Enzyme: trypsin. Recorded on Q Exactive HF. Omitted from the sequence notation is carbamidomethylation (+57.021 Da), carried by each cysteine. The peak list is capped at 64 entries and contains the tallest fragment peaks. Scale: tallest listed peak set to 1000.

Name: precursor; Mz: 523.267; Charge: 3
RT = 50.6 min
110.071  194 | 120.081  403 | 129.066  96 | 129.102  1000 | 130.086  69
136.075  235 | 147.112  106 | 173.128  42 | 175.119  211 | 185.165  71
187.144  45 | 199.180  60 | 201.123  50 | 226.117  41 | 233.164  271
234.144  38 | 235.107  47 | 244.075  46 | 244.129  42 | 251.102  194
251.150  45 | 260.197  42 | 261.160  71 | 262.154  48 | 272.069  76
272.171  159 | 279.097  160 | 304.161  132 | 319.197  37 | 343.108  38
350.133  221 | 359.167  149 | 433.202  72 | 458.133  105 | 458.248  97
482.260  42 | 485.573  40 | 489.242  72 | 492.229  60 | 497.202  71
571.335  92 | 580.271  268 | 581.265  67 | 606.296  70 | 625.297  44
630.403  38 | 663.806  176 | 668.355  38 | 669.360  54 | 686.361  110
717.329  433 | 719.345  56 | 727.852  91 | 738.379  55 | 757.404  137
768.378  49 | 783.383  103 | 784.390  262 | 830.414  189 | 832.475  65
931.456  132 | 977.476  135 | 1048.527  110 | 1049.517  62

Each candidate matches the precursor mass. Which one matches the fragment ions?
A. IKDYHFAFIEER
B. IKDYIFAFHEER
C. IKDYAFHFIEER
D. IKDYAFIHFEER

D, peptide IKDYAFIHFEER. b and y ions matched to peaks: 7 for A, 9 for B, 11 for C and 14 for D.

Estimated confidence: 99%
Fragment ions: {"110.071": "Imm-H", "120.081": "Imm-F", "136.075": "Imm-Y", "175.119": "y1", "304.161": "y2", "350.133": "internal DYA", "359.167": "y5^2+", "433.202": "y3", "485.573": "y11^3+", "489.242": "y7^2+", "497.202": "internal DYAF", "580.271": "y4", "606.296": "y9^2+", "663.806": "y10^2+", "717.329": "y5", "719.345": "y11-17^2+", "727.852": "y11^2+", "738.379": "b6", "830.414": "y6", "977.476": "y7", "1048.527": "y8"}
Apparently also in the isolation window: LFDSVYTAK, 2+, precursor 522.27. Ions: y1 147.112, b2 261.160, y3 319.197, y4 482.260, y6 668.355, y7 783.383